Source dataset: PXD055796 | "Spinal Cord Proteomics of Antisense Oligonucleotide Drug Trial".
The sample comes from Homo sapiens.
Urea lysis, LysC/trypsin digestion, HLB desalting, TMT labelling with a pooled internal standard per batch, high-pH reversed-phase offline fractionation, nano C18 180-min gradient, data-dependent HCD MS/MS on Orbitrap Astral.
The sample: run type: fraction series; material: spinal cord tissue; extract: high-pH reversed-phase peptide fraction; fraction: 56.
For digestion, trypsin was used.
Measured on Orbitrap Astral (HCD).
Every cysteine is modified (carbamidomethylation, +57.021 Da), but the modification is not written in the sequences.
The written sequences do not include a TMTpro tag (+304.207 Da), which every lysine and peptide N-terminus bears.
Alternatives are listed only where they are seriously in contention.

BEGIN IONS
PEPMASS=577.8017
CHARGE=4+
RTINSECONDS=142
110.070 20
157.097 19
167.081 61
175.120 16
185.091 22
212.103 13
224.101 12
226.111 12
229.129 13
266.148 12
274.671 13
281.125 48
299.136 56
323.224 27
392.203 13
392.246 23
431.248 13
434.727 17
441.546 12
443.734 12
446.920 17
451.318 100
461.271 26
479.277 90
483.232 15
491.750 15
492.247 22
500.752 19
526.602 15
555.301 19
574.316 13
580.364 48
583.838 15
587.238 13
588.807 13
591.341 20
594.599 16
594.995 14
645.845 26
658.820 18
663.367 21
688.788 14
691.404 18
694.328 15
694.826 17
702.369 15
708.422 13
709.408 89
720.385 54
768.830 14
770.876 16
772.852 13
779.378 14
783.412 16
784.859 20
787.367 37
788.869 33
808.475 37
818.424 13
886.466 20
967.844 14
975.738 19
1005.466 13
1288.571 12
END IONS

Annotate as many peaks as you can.
y1	451.318
y2	580.364
y3	709.408
y4	808.475
y9²⁺	645.845
b1	392.246
b2	479.277
b4	663.367
b5	720.385
y3-H2O	691.404
y8-NH3²⁺	588.807
b2-H2O	461.271
b5-H2O	702.369
b7-H2O	886.466
PSN-H2O internal	281.125
PSN internal	299.136

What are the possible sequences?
{"SSPSGPSNPSNPSVEEK": "99%"}

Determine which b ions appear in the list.
b1, b2, b4 and b5.